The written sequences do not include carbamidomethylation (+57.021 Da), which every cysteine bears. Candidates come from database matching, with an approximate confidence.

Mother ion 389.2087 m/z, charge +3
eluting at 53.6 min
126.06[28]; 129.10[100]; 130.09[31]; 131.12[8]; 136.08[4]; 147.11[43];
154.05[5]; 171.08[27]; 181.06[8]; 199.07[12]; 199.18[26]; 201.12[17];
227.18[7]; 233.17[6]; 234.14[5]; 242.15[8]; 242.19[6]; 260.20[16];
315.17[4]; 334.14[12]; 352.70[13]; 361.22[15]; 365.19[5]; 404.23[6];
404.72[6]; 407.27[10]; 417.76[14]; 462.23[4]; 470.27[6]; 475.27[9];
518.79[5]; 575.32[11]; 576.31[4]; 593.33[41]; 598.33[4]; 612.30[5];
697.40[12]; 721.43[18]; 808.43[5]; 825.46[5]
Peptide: ESDLKGEFLK
Confidence: secure
PTMs: none
Formula: C52H84N12O18
Calculated mass: 1164.6027 Da
Precursor mass error: +1.4 ppm
Matched intensity: 65%
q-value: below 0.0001
Source protein: Protein disulfide-isomerase (erp57, Q587N3)
Species: Bombyx mori
Order taken from the database: G6-E7
Marked peaks:
129.10,y1-H2O
147.11,y1
593.33,y5
130.09,y1-NH3
721.43,y6
260.20,y2
361.22,y6 2+
417.76,y7 2+
352.70,y6-NH3 2+
199.07,b2-H2O
334.14,int(GEF)
575.32,y5-H2O
407.27,y3
475.27,y8 2+
242.19,y2-H2O
612.30,b6-H2O
518.79,y9 2+
462.23,int(KGEF)
315.17,int(KGE)
Likely co-fragmented peptide: LILQVQHVSK (3+, m/z 388.91): b2 227.18, y2 234.14, y4 470.27, y5 598.33, y6 697.40, y7 825.46

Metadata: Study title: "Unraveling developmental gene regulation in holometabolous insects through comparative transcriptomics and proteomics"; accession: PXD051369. Material from Bombyx mori was analysed. Experimental condition: material: whole animal; time: pupa, day 3 post-pupation; stage: pupa. The protein sample was treated with trypsin for digestion. Fragmentation by HCD; spectra measured on Orbitrap Exploris 480.